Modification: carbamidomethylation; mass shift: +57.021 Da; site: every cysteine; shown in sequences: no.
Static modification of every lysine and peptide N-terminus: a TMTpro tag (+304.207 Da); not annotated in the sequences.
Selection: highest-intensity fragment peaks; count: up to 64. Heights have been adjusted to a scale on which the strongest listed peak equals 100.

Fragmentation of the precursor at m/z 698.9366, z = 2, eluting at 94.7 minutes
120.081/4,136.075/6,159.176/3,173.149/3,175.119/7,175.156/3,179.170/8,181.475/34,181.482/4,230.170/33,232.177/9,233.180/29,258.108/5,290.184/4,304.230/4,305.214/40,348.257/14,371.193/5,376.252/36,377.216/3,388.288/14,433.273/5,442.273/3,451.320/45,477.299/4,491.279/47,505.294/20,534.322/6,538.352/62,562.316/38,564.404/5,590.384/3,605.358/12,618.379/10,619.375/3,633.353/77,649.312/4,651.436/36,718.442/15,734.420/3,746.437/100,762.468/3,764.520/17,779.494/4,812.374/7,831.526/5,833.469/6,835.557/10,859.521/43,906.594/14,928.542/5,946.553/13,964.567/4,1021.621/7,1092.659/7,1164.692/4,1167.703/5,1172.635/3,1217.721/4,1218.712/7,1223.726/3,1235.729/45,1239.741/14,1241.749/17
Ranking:
* ADAALISK | 0.99
Formula: C50[13C]14H111N11[15N]4O18; Precursor mass error: +0.3 ppm; Share of listed intensity explained: 64%; Protein match: Protein TANC1 (Tanc1, Q0VGY8); Residues whose order the peaks leave open: none
Fragment annotation:
258.108,DAA internal
305.214,intact tag
348.257,a1
371.193,DAAL internal
376.252,b1
451.320,y1
491.279,b2
534.322,a3
538.352,y2
562.316,b3
605.358,a4
633.353,b4
651.436,y3
718.442,a5
746.437,b5
764.520,y4
831.526,a6
835.557,y5
859.521,b6
906.594,y6
928.542,b7-H2O
946.553,b7
1021.621,y7

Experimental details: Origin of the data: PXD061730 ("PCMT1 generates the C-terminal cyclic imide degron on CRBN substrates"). The study covers Homo sapiens and Mus musculus. Recorded for this sample: run type: fraction series; material: hippocampus; tmt channels: wild type and Crbn knockout mice (4 each); fraction: 10. The peptides come from proteins digested with trypsin. The spectra come from Orbitrap Eclipse, and fragmentation was by HCD.